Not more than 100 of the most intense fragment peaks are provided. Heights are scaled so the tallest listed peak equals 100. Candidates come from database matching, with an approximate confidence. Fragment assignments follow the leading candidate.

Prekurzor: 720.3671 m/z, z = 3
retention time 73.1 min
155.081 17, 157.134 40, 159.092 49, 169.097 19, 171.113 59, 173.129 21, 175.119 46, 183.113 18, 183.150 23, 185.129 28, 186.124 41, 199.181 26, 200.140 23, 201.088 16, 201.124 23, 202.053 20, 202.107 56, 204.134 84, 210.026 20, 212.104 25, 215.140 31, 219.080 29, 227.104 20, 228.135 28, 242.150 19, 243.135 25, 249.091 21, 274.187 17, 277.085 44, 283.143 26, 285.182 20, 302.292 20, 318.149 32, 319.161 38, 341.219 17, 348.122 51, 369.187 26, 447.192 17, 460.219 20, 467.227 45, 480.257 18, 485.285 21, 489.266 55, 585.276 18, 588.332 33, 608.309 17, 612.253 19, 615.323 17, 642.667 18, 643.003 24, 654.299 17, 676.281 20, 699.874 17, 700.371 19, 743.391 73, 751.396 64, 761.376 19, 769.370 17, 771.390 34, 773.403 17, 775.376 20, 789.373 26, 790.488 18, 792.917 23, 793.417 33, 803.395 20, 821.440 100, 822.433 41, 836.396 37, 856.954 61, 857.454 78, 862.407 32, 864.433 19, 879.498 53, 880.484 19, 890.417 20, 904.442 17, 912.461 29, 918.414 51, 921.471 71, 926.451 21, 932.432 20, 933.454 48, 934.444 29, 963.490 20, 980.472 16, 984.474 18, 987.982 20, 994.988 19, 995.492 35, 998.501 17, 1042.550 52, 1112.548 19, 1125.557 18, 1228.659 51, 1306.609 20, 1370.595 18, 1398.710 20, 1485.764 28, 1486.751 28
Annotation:
821.440,y15 2+
204.134,y2
857.454,y16 2+ isotope
743.391,y13 2+
921.471,y17 2+
751.396,y7
856.954,y16 2+
171.113,b2
489.266,y5
879.498,y8
1042.550,y9
1228.659,y10
348.122,int(AM[+15.9949]E)
159.092,immonium W
186.124,y2-H2O
319.161,y3
995.492,y18 2+ isotope
793.417,y14 2+ isotope
588.332,y6
318.149,b3
912.461,b17-NH3 2+
1485.764,y13
228.135,int(AGV)
792.917,y14 2+
994.988,y18 2+
700.371,y12 2+ isotope
864.433,b16 2+
699.874,y12 2+
447.192,b4
Best hit: VAM[+15.9949]EAGVSGLWYKYVGLDGK (99%)
Chemical formula: C99H151N23O29S
Share of listed intensity explained: 43%
Cleavages seen: 16 of 19
Order taken from the database: V1-A2, G9-L10, G19-K20

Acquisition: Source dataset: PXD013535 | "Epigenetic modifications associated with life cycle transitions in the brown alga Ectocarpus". Sample from Ectocarpus siliculosus. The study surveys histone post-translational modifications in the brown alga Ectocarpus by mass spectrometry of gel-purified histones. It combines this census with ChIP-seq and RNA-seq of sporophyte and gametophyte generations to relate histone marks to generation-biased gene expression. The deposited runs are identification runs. Conditions of this sample: strain: Ec32; material: histones from isolated nuclei; extract: acid-extracted histones, SDS-PAGE gel band, protease digest. The proteins underwent trypsin digestion. The mass spectrometer used was Q Exactive HF-X, with HCD as the fragmentation method.